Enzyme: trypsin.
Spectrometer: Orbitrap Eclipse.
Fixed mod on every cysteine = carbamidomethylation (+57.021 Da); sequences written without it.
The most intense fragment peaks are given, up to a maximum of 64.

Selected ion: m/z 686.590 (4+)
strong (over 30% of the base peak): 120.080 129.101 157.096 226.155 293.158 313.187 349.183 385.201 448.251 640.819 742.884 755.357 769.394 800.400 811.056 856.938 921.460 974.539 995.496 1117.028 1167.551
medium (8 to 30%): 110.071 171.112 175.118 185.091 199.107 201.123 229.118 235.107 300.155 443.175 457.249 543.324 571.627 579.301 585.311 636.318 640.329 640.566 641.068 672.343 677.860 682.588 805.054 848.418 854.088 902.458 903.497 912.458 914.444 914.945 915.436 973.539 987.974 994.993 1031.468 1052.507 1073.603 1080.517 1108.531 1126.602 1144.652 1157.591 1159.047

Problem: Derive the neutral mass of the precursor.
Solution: 2742.331 Da, i.e. (m/z − 1.00728) × 4.

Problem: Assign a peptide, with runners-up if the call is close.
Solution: SPKPTEDFELDDSRPLFPSHVSSR (very high)

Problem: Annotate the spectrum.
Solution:
175.118,y1
349.183,y3
448.251,y4
585.311,y5
293.158,y5^2
672.343,y6
769.394,y7
385.201,y7^2
1126.602,y10
457.249,y12^3
742.884,y13^2
800.400,y14^2
856.938,y15^2
571.627,y15^3
921.460,y16^2
994.993,y17^2
1052.507,y18^2
1117.028,y19^2
1167.551,y20^2
811.056,y21^3
640.566,y22^4
185.091,b2
313.187,b3
157.096,b3^2
640.329,b6
755.357,b7
1031.468,b9
914.444,b16^2
987.974,b17^2
848.418,y15-17^2
912.458,y16-18^2
1159.047,y20-17^2
171.112,internal PT-28
199.107,internal PT
201.123,internal LD-28
226.155,internal PK
229.118,internal LD
443.175,internal PTED
110.071,imm(H)
120.080,imm(F)
640.819,y22^4+i
641.068,y22^4+2i
914.945,b16^2+i
995.496,y17^2+i